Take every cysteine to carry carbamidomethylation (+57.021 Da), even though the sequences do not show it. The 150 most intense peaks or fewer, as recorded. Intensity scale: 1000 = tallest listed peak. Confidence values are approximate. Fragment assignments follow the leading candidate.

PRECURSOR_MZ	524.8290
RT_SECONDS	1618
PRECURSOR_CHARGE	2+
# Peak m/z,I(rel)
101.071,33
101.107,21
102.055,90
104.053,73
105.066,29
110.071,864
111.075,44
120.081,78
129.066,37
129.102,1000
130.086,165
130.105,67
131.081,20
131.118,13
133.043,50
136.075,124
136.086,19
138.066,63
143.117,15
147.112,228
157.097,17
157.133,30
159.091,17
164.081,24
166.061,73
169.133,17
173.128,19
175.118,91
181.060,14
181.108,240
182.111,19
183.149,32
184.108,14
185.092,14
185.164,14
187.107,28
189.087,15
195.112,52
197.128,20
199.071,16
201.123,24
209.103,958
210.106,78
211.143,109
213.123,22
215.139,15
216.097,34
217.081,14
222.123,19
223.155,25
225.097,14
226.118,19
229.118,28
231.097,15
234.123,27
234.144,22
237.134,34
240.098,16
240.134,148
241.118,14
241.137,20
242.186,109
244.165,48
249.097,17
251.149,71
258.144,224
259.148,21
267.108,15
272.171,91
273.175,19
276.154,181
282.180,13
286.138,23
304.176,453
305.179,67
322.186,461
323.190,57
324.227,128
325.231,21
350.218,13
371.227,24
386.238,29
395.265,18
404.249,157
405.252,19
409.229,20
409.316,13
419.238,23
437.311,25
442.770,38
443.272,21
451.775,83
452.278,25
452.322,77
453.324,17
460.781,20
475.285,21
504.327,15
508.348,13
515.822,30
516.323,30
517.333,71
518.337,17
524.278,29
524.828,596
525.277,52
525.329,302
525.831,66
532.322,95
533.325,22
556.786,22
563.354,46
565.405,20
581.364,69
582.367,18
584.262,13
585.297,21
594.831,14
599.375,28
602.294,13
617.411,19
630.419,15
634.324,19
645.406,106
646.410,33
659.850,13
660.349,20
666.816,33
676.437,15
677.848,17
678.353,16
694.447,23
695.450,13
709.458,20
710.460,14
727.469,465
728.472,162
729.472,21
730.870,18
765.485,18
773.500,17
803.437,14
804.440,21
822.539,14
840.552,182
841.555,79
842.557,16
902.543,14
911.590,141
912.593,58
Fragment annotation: 101.107 [immonium K], 102.055 [immonium E], 110.071 [immonium H], 111.075 [immonium H+i], 129.102 [y(1)-H2O], 130.086 [y(1)-NH3], 130.105 [y(1)-H2O+i], 147.112 [y(1)], 181.108 [a(2)], 182.111 [a(2)+i], 183.149 [IP-CO internal], 209.103 [b(2)], 210.106 [b(2)+i], 211.143 [IP internal], 242.186 [IK internal], 258.144 [y(2)-H2O], 259.148 [y(2)-H2O+i], 276.154 [y(2)], 282.180 [AIP internal], 304.176 [b(3)-H2O], 305.179 [b(3)-H2O+i], 322.186 [b(3)], 323.190 [b(3)+i], 324.227 [IPI internal], 325.231 [IPI internal+i], 371.227 [IKE internal], 386.238 [y(3)-H2O], 395.265 [AIPI internal], 404.249 [y(3)], 405.252 [y(3)+i], 419.238 [b(4)], 437.311 [IPII internal], 442.770 [b(8)-H2O^2], 443.272 [b(8)-H2O^2+i], 451.775 [b(8)^2], 452.278 [b(8)^2+i], 452.322 [PIIK internal], 453.324 [PIIK internal+i], 504.327 [a(5)], 515.822 [prec-H2O^2], 516.323 [prec-H2O^2+i], 517.333 [y(4)], 518.337 [y(4)+i], 524.828 [prec^2], 525.329 [prec^2+i], 525.831 [prec^2+2i], 532.322 [b(5)], 533.325 [b(5)+i], 581.364 [PIIKE internal], 582.367 [PIIKE internal+i], 617.411 [a(6)], 630.419 [y(5)], 645.406 [b(6)], 646.410 [b(6)+i], 709.458 [y(6)-H2O], 710.460 [y(6)-H2O+i], 727.469 [y(6)], 728.472 [y(6)+i], 729.472 [y(6)+2i], 773.500 [b(7)], 822.539 [y(7)-H2O], 840.552 [y(7)], 841.555 [y(7)+i], 842.557 [y(7)+2i], 902.543 [b(8)], 911.590 [y(8)], 912.593 [y(8)+i]
Top hit: HAIPIIKEK
Confidence in the match: firm, 99%
PTMs: none; Monoisotopic mass: 1047.6441 Da; Precursor mass error: -0.6 ppm; Explained intensity: 79%; Backbone bonds with an ion: 8 of 8; Source protein: ATP-dependent RNA helicase DDX3X (DDX3X, O00571)

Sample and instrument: Source organism: Homo sapiens. Conditions of this sample: method: strong cation exchange fractionation; extract: strong cation exchange peptide fraction; fraction: SCX fraction X. Digestion was done with trypsin. Note that fragmentation was by HCD.